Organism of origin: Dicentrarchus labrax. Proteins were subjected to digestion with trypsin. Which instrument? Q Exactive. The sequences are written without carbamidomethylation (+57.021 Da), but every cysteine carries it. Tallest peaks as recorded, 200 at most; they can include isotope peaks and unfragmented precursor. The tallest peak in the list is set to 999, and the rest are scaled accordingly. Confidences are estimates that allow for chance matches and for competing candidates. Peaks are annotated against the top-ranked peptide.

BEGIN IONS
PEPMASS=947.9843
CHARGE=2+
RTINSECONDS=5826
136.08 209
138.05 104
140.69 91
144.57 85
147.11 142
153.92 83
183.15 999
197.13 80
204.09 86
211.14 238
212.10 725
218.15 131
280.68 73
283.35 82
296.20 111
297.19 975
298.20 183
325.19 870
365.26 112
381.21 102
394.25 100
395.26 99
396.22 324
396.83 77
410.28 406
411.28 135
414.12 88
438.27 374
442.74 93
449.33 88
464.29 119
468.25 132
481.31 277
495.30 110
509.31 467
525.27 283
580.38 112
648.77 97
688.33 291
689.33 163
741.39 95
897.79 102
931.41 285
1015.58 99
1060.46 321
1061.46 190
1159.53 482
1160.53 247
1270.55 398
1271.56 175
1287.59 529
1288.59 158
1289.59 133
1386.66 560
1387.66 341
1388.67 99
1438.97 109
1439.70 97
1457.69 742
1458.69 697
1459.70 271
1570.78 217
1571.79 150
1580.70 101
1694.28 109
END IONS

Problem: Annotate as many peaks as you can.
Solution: 136.08 immonium Y; 147.11 y1; 183.15 internal PI-28; 211.14 internal PI; 212.10 b3; 218.15 y2; 297.19 a4; 298.20 a4 isotope; 325.19 b4; 381.21 y3; 395.26 internal PIIA; 410.28 a5; 411.28 a5 isotope; 438.27 b5; 468.25 y4; 481.31 a6; 509.31 b6; 525.27 y5; 688.33 y6; 689.33 y6 isotope; 931.41 y8; 1060.46 y9; 1061.46 y9 isotope; 1159.53 y10; 1160.53 y10 isotope; 1270.55 y11-17; 1271.56 y11-17 isotope; 1287.59 y11; 1288.59 y11 isotope; 1289.59 y11 2nd isotope; 1386.66 y12; 1387.66 y12 isotope; 1388.67 y12 2nd isotope; 1457.69 y13; 1458.69 y13 isotope; 1459.70 y13 2nd isotope; 1570.78 y14; 1571.79 y14 isotope

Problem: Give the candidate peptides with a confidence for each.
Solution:
* GGPIIAVQVENEYGSYAK: 0.99

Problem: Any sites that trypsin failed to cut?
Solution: None were missed.

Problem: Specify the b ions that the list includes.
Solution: b3, b4, b5 and b6.

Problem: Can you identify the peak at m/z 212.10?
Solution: The ion b3 accounts for m/z 212.10: the first 3 residues (GGP), charge 1+.

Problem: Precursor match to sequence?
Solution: m/z (calc) = 947.9809; error = +3.6 ppm.